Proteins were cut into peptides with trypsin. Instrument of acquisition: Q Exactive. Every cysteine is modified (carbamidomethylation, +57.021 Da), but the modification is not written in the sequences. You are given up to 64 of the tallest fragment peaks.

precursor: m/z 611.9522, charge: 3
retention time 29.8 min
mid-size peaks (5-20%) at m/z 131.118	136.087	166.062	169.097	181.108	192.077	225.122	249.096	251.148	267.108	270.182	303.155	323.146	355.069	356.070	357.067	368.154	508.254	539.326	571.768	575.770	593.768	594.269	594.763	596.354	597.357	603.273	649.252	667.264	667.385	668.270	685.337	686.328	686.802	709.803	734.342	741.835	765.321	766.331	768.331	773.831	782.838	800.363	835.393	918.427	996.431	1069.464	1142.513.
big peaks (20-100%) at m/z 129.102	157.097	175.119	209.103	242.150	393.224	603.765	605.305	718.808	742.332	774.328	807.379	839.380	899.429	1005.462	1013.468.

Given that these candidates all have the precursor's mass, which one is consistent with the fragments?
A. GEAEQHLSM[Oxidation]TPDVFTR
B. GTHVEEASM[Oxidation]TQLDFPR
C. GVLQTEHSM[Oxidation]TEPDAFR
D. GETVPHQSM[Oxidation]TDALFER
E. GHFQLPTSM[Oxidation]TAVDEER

C, namely GVLQTEHSM[Oxidation]TEPDAFR. Match counts for b and y ions: 1 for A, 1 for B, 14 for C, 1 for D and 2 for E.

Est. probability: 0.99
Assigned peaks:
  129.102 a2
  605.305 y5
  393.224 y3
  175.119 y1
  774.328 y13-NH3++
  157.097 b2
  718.808 y12++
  603.765 y10++
  242.150 internal LQ
  1005.462 y9-CH4SO
  839.380 y14++
  807.379 y14-CH4SO++
  773.831 y13-H2O++
  835.393 y7
  1069.464 y9
  303.155 y5++
  918.427 y8-CH4SO
  594.763 y10-H2O++
  734.342 y6
  709.803 y12-H2O++
  782.838 y13++
  267.108 internal EH
  571.768 y10-CH4SO++
  508.254 y4
  270.182 b3
  368.154 internal TEH